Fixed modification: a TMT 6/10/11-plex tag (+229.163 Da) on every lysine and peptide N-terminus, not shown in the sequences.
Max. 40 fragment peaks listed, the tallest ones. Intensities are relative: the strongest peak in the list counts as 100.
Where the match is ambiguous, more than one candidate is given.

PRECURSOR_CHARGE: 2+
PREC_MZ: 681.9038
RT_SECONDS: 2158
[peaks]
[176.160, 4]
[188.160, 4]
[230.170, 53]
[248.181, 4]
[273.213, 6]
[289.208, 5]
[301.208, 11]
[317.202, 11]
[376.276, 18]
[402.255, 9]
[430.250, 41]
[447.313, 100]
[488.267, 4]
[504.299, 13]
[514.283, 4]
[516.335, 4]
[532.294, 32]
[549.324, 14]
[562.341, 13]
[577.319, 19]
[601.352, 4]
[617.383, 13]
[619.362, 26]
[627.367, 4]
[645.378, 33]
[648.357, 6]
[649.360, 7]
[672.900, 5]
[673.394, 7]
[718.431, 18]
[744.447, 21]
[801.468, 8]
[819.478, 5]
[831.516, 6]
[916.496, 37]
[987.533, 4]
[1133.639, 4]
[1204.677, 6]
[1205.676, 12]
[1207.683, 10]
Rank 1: SNTIVGDAK
Match confidence: 0.99
Elemental formula: C53[13C]8H105N13[15N]2O19
Theoretical neutral mass: 1361.7920 Da
Cleavages seen: 7 of 8
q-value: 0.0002
From protein: Fasciclin-1 (Fas1, P10674)
Residues: 273-281
Residues whose order the peaks leave open: N2-T3
Ions assigned: 376.276 is y1 +K; 447.313 is y2 +A; 562.341 is y3 +D; 619.362 is y4 +G; 718.431 is y5 +V; 831.516 is y6 +I; 317.202 is b1 +S; 532.294 is b3 +NT; 645.378 is b4 +I; 744.447 is b5 +V; 801.468 is b6 +G; 916.496 is b7 +D; 987.533 is b8 +A; 601.352 is y4-H2O; 514.283 is b3-H2O; 627.367 is b4-H2O; 289.208 is a1; 504.299 is a3; 617.383 is a4; 672.900 is precursor-H2O²⁺; 673.394 is precursor-NH3²⁺; 230.170 is cleaved tag

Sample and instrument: Sample origin: Drosophila melanogaster. Recorded for this sample: run type: fraction series; strain: w1118; material: thorax (skeletal muscle), male; mixed conditions: age 1 week and 8 weeks; fraction: 15. Proteins were subjected to digestion with trypsin. Acquired on Orbitrap Fusion with HCD.